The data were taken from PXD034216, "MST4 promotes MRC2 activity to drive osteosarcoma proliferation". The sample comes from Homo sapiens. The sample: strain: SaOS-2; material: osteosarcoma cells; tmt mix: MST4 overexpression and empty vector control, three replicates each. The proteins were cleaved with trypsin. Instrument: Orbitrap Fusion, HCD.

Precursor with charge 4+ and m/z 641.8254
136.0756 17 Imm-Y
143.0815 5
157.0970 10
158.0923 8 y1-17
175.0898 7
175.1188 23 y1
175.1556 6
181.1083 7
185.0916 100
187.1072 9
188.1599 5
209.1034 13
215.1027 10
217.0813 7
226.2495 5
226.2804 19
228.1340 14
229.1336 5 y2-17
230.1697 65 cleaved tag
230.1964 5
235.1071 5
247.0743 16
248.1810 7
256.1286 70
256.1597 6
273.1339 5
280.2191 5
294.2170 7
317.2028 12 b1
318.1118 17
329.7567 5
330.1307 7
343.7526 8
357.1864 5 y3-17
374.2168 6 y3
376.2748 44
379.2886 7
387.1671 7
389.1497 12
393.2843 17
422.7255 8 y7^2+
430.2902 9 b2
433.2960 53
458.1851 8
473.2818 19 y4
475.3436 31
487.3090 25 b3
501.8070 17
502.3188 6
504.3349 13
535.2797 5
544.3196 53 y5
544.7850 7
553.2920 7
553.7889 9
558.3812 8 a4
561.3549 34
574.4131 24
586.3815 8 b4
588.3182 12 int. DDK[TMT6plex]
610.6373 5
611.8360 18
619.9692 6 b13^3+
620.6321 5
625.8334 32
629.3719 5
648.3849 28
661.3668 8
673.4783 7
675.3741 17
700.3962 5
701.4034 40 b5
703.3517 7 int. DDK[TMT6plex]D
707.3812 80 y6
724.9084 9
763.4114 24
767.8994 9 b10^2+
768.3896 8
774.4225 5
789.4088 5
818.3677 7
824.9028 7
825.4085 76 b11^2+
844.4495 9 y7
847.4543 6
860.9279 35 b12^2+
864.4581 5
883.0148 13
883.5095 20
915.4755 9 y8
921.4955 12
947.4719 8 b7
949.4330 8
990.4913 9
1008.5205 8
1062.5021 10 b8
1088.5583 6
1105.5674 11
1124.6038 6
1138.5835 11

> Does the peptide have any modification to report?
Yes, this peptide carries a TMT 6/10/11-plex tag on the N-terminus and a TMT 6/10/11-plex tag on K9.

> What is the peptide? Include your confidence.
* [TMT6plex]-SLGVDMDDK[TMT6plex]DDAHYAVQAR, probability 99%

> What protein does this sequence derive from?
GTP-binding protein 4 (GTPBP4, Q9BZE4), residues 526 to 544.